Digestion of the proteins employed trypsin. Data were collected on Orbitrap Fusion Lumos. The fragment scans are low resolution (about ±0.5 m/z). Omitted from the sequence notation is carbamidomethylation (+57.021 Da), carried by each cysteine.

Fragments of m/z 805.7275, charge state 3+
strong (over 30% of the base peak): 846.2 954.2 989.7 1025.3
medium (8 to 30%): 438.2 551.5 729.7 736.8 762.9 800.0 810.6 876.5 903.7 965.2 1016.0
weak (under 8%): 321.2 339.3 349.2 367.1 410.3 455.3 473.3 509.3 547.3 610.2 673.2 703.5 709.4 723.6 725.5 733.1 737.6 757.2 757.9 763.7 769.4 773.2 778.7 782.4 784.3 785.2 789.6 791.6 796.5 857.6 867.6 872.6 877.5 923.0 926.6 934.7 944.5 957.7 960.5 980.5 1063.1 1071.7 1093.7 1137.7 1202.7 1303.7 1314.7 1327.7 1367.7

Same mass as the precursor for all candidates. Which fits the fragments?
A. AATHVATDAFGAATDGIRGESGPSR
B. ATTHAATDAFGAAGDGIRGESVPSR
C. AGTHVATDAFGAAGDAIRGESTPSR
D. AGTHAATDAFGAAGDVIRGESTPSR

Choice D, AGTHAATDAFGAAGDVIRGESTPSR. b and y ions matched: 3 for A, 2 for B, 8 for C and 22 for D.

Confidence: near certain, 99%
Marked peaks: 349.2 [b4-H2O], 438.2 [b5], 509.3 [b6], 547.3 [y5], 551.5 [y10 2+], 610.2 [b7], 673.2 [y13 2+], 725.5 [b8], 729.7 [y22 3+], 736.8 [y15 2+], 796.5 [b9], 800.0 [parent-H2O 3+], 810.6 [y16 2+], 846.2 [y17 2+], 903.7 [y18 2+], 954.2 [y19 2+], 989.7 [y20 2+], 1016.0 [y21-H2O 2+], 1025.3 [y21 2+], 1093.7 [y22 2+], 1314.7 [b15]